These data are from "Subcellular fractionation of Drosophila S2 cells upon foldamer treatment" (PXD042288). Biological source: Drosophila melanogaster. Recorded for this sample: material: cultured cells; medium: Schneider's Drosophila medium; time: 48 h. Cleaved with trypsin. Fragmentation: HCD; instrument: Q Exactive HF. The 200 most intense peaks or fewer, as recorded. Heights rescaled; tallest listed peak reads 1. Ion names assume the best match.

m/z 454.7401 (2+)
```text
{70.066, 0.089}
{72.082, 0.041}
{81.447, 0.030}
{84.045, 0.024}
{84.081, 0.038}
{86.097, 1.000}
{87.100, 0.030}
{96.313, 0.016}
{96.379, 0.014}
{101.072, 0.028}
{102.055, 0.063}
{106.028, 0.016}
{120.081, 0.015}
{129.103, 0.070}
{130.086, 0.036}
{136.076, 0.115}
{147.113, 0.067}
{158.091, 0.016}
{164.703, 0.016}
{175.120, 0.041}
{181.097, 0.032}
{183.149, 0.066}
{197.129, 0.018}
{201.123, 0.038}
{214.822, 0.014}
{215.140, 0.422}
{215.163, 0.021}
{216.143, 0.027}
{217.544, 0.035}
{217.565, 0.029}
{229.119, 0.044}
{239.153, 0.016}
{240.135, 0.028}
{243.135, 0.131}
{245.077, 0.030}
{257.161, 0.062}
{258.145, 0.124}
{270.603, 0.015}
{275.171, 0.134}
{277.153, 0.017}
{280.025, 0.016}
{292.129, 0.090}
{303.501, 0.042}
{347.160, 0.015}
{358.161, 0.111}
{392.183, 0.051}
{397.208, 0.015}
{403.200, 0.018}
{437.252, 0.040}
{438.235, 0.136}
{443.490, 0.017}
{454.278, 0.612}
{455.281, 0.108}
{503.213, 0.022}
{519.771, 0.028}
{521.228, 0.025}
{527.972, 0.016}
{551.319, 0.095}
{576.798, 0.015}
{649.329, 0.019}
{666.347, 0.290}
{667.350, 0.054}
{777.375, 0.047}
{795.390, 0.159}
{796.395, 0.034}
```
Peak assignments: 147.113 y1 +K, 275.171 y2 +Q, 438.235 y3 +Y, 551.319 y4 +L, 666.347 y5 +D, 795.390 y6 +E, 243.135 b2 +LE, 358.161 b3 +D, 129.103 y1-H2O, 130.086 y1-NH3, 257.161 y2-H2O, 258.145 y2-NH3, 777.375 y6-H2O, 215.140 a2, 201.123 int. DL-CO, 229.119 int. DL, 245.077 int. ED, 277.153 int. LY, 292.129 int. YQ, 392.183 int. DLY, 521.228 int. EDLY, 84.045 imm. E-H2O, 84.081 imm. K-NH3, 86.097 imm. L/I, 101.072 imm. Q, 102.055 imm. E, 136.076 imm. Y, 87.100 imm. L/I iso1, 216.143 a2 iso1, 667.350 y5 iso1, 796.395 y6 iso1
Suggested sequence: LEDLYQK (confidence 0.99)
Modified residues: none | Calculated monoisotopic mass: 907.4651 Da | Precursor error: +0.6 ppm | Matched intensity: 70% | Bonds covered: 6 of 6 | Protein's organism: Drosophila melanogaster